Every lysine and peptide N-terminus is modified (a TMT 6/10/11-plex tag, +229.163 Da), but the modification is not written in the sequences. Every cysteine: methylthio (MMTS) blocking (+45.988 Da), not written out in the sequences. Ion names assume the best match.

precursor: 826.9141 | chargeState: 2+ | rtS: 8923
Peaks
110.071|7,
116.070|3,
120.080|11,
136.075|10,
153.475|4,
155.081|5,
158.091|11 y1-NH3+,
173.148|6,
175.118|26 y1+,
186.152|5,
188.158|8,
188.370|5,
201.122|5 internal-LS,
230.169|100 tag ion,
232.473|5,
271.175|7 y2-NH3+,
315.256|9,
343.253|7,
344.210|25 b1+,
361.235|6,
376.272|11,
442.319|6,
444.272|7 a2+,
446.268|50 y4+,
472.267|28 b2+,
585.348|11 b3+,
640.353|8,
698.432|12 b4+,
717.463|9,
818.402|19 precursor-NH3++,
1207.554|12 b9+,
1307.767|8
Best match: NQLLSCSADGTIR (99%)
Formula: C64[13C]4H118N19[15N]O23S2 | Calculated monoisotopic mass: 1651.8225 Da | Mass error: -5.3 ppm | Cleavages seen: 6 of 12 | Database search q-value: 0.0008 | Order taken from the database: S5-D9, G10-I12

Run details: The study's record names Mus musculus and Rattus norvegicus. For digestion, trypsin was used. Spectra were acquired on Q Exactive HF.